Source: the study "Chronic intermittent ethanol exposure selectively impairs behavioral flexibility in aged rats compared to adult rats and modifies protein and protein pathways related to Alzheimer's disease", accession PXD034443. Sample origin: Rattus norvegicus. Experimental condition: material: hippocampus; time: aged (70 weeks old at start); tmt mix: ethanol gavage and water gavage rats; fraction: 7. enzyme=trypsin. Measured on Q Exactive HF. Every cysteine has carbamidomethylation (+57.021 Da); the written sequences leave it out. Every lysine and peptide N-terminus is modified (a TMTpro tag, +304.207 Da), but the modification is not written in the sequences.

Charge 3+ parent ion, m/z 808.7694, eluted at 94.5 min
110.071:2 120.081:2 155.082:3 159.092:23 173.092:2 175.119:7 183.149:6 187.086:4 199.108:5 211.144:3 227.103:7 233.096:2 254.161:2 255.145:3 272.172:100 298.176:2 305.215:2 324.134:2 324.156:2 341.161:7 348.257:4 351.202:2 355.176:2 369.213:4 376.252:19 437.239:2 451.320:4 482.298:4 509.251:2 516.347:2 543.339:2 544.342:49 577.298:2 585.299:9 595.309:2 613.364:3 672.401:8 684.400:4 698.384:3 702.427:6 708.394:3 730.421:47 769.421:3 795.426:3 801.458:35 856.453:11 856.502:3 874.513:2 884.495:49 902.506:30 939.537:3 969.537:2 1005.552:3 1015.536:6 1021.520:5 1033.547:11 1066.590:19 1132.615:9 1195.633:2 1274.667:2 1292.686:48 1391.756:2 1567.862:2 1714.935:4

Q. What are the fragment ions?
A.
y1 +R	175.12
y2 +P	272.17
y5 +PTD	585.30
y6 +L	698.38
y7 +A	769.42
y8 +S	856.45
y9 +I	969.54
y10 +P	1066.59
y11 +E	1195.63
y12 +P	1292.69
y13 +V	1391.76
b1 +A	376.25
b3 +PA	544.34
b4 +W	730.42
b5 +A	801.46
b6 +T	902.51
b7 +M	1033.55
b8 +V	1132.62
y2-H2O	254.16
y2-NH3	255.15
y12-H2O	1274.67
b6-H2O	884.50
b7-H2O	1015.54
a1	348.26
a3	516.35
a4	702.43
a6	874.51
a7	1005.55
int. AT-H2O	155.08
int. AT	173.09
int. PI-CO	183.15
int. PT	199.11
int. PI	211.14
int. PE	227.10
int. TM	233.10
int. PIS	298.18
int. PEP	324.16
int. PAW	355.18
int. PISA	369.21
int. PEPI	437.24
int. PISAL	482.30
int. PEPISA	595.31
imm W	159.09
whole tag	305.22

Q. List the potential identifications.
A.
1. APAWATMVPEPISALPTDPR (prob. 0.99)

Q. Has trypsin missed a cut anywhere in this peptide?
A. Missed sites: 0.

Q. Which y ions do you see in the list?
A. y1, y2, y5, y6, y7, y8, y9, y10, y11, y12 and y13.

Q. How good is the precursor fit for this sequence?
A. The calculated m/z is 808.7687, so the error is +0.8 ppm.